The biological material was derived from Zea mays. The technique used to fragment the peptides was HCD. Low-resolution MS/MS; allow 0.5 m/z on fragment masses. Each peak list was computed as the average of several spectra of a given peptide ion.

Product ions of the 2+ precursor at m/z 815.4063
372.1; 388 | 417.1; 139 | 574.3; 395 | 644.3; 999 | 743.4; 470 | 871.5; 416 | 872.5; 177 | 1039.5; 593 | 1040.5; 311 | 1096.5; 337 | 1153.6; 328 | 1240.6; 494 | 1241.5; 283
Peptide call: ELM(ox)SGGPAQVAPPGFR [90%]
Mods: oxidation on M3
Chemical formula: C71H112N20O22S
Share of listed intensity explained: 90%
Order taken from the database: E1-M3, P7-A8, A11-R16
Fragment assignments: 644.3 (y6+), 1039.5 (y10+), 1240.6 (y13+), 743.4 (y7+), 871.5 (y8+), 372.1 (b3-H2O+), 1096.5 (y11+), 1153.6 (y12+), 1040.5 (y10+ 13C), 1241.5 (y13+ 13C), 872.5 (y8+ 13C)